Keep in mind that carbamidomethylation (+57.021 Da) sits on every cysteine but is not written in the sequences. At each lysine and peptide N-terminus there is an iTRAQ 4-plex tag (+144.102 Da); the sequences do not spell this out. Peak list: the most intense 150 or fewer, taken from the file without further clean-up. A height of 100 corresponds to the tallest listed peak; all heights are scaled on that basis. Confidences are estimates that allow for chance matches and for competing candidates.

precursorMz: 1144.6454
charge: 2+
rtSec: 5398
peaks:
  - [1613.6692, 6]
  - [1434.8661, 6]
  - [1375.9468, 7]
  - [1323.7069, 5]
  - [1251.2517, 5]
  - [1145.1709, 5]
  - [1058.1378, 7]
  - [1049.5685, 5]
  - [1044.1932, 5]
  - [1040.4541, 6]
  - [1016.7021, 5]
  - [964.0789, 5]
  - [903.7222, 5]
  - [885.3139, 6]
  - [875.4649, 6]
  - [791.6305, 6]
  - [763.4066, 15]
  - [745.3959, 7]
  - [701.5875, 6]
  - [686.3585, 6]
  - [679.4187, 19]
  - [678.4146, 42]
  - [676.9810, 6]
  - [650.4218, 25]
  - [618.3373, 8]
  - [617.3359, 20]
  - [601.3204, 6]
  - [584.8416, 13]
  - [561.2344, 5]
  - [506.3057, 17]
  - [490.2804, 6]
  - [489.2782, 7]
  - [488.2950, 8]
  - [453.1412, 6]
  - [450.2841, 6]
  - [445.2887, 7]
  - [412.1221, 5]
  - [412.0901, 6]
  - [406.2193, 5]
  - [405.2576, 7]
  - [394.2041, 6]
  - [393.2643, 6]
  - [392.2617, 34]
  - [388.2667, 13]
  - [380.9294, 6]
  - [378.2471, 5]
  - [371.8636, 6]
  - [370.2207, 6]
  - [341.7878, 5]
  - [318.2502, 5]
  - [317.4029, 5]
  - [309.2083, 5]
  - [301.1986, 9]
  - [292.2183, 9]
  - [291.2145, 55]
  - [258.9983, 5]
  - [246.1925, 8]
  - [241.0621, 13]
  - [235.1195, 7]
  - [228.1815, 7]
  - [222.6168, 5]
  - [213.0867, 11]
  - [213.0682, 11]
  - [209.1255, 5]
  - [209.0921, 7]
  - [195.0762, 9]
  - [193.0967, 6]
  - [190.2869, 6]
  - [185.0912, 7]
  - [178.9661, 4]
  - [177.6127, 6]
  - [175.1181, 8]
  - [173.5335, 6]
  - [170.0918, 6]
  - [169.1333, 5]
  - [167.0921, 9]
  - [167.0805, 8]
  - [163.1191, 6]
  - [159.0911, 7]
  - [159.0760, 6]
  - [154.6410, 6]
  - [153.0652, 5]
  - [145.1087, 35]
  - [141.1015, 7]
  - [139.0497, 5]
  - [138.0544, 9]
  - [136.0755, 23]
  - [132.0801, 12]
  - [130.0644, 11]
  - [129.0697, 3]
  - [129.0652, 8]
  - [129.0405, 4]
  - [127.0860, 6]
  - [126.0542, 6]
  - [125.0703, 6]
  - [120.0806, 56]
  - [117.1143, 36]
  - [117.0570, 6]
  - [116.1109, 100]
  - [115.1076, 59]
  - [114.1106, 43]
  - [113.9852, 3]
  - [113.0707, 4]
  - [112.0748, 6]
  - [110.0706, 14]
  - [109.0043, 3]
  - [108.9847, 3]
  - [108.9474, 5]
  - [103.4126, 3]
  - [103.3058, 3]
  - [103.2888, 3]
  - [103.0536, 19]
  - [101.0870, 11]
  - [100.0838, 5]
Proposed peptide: FNKPFVFLMIEQNTK, 99%
Chemical formula: C100[13C]9H170N23[15N]3O25S
Calculated mass: 2287.2764 Da
Mass error: -0.1 ppm
Share of listed intensity explained: 50%
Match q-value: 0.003
From protein: Alpha-1-antitrypsin (SERPINA1, P01009)
Location: 390-404
Protein's organism: Homo sapiens
Observed mass: 2287.276 Da
Peaks accounted for: y1 291.21, y2 392.26, y3 506.31, y5 763.41, b2 406.22, b3 678.41, b7++ 584.84, y3-H2O 488.30, y3-NH3 489.28, y4-NH3 617.34, y5-H2O 745.40, a3 650.42, imm. F 120.08, cleaved tag 145.11, reporter 114.11, reporter 115.11, reporter 116.11, reporter 117.11, y1 iso1 292.22, y2 iso1 393.26, y4-NH3 iso1 618.34, b3 iso1 679.42

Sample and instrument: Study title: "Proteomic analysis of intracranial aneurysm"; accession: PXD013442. The analysed material came from Homo sapiens. Sample conditions: material: brain vessel tissue; groups in itraq mix: control and three intracranial aneurysm subgroups (pooled). Cleaved with trypsin. MS/MS on LTQ Orbitrap, fragmentation by HCD.